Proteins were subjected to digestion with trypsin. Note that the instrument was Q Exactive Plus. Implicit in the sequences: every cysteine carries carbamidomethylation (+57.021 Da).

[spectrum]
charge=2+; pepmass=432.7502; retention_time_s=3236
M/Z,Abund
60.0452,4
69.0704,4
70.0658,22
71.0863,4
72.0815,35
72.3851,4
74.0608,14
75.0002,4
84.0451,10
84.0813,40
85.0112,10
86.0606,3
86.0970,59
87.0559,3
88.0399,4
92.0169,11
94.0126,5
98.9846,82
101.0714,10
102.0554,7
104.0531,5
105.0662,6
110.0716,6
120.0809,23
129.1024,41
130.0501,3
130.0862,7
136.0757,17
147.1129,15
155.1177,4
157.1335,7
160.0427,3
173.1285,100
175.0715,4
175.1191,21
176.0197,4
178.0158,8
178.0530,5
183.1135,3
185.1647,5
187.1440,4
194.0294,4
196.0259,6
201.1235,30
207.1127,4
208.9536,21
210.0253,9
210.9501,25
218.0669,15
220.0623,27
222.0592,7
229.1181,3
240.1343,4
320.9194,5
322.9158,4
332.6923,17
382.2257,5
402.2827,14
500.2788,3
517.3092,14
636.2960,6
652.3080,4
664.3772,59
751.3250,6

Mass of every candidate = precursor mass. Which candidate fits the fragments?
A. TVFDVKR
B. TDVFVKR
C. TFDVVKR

A, peptide TVFDVKR.

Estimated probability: 99%
Ion assignments: {"immonium V": 72.0815, "a1": 74.0608, "immonium K-NH3": 84.0813, "immonium D": 88.0399, "immonium F": 120.0809, "a2": 173.1285, "y1": 175.1191, "b2-H2O": 183.1135, "b2": 201.1235, "y5++": 332.6923, "y6++": 382.2257, "y3": 402.2827, "y4-NH3": 500.2788, "y4": 517.3092, "y5": 664.3772}